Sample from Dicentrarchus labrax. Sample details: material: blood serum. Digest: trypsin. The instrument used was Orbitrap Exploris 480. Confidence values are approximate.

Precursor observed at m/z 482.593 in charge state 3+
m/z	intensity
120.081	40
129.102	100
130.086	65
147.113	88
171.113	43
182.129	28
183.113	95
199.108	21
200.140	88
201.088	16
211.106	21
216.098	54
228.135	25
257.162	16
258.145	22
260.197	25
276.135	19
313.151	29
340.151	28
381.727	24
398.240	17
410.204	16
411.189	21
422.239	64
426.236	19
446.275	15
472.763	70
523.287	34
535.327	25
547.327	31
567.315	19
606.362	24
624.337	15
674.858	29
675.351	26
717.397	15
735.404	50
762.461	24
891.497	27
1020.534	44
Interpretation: PTNIEESKTWLK
Confidence in the match: 99%
Calculated mass: 1444.7562 Da; Matched intensity: 44%; Peptide ends: one end was not made by the enzyme; Residues the ladder does not order: S7-K8
Annotated peaks: y1-H2O 129.102, y1-NH3 130.086, y1 147.113, a2 171.113, b2 199.108, y2 260.197, b3 313.151, y6^2+ 381.727, a4 398.240, b4 426.236, y3 446.275, y4 547.327, y9^2+ 567.315, y10^2+ 624.337, y11^2+ 674.858, y6 762.461, y7 891.497, y8 1020.534